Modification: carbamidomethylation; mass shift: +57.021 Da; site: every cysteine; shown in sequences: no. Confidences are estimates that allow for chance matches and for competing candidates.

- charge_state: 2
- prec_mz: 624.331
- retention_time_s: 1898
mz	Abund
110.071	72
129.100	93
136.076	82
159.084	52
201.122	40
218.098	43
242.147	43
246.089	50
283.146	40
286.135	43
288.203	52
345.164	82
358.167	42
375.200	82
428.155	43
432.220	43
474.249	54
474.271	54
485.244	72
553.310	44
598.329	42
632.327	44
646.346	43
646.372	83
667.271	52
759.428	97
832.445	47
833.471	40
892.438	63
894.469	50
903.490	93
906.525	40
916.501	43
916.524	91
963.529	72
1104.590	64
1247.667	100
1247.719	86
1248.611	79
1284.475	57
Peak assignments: 375.200 y3 +NNK | 432.220 y4 +G | 632.327 y6 +LS | 832.445 y8 +SL | 903.490 y9 +A | 246.089 b2 +NM | 345.164 b3 +V | 358.167 y3-NH3 | 218.098 a2
Proposed peptides:
1) NMVASLLSGNNK (confidence 99%)
Modifications: none
Calculated monoisotopic mass: 1246.6340 Da
Explained intensity: 22%
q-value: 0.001
Protein match: Apoptosis-inducing factor 1, mitochondrial (AIFM1_1, A0A094ZNA9)
Protein positions: 633-644
Organism: Schistosoma haematobium
Observed mass: 1246.647 Da
Residues the ladder does not order: N1-M2, S5-L6, L7-S8, N10-K12

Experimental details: This sample is of Schistosoma haematobium origin. Conditions of this sample: strain: Egyptian strain. The sample was digested using trypsin. Instrument of acquisition: TripleTOF 5600.